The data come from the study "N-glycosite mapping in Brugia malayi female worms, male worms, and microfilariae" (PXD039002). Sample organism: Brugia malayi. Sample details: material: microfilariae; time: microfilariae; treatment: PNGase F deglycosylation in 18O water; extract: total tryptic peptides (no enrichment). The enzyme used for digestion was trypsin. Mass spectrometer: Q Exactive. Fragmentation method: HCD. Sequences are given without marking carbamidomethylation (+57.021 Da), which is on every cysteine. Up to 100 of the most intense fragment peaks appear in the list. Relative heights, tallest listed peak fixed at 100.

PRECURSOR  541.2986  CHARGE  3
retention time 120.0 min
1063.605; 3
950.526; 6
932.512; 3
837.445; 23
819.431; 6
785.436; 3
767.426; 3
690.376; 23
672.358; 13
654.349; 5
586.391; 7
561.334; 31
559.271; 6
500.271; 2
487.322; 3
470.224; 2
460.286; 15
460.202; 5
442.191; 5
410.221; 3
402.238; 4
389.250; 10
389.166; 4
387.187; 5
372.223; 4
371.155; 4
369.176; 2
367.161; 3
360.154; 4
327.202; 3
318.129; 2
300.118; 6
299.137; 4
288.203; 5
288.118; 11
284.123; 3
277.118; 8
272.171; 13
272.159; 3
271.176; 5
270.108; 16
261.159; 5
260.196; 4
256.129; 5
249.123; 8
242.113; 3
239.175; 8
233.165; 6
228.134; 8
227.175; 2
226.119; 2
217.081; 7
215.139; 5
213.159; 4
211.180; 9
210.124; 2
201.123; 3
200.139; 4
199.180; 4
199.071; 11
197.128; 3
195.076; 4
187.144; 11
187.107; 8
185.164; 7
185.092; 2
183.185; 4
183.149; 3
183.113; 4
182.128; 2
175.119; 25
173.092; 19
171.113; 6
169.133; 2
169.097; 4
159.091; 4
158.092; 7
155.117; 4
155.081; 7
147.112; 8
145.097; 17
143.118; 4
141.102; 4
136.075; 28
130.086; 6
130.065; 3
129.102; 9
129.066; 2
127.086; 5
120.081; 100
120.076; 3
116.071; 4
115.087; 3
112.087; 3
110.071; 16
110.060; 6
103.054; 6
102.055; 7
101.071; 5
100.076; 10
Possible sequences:
* ATDTAVLLFETATLR (secure, 99%)
Modifications: none
Chemical formula: C72H120N18O24
Calculated mass: 1620.8723 Da
Matched intensity: 66%
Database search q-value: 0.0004
Observed mass: 1620.874 Da
Interpreted peaks:
ion	m/z
immonium E	102.055
immonium R-NH3	112.087
immonium F	120.081
internal-AV-CO	143.118
a2	145.097
b2-H2O	155.081
y1-NH3	158.092
internal-AV	171.113
b2	173.092
y1	175.119
internal-VL-CO	185.164
internal-TL-CO	187.144
internal-TL-H2O	197.128
internal-TD-H2O	199.071
internal-LL-CO	199.180
internal-VL	213.159
internal-TL	215.139
internal-TD	217.081
internal-LL	227.175
internal-LF-CO	233.165
internal-FE-CO	249.123
internal-LF	261.159
b3-H2O	270.108
y2-NH3	271.176
internal-TAV	272.159
internal-FE	277.118
b3	288.118
y2	288.203
internal-TDT-H2O	300.118
internal-TDT	318.129
b4-H2O	371.155
y3-NH3	372.223
internal-DTAV	387.187
b4	389.166
y3	389.250
y7-H2O 2+	410.221
b5-H2O	442.191
b5	460.202
y4	460.286
b6	559.271
y5	561.334
b7-H2O	654.349
b7	672.358
y6	690.376
b8-H2O	767.426
b8	785.436
y7-H2O	819.431
y7	837.445
b9	932.512
y8	950.526
y9	1063.605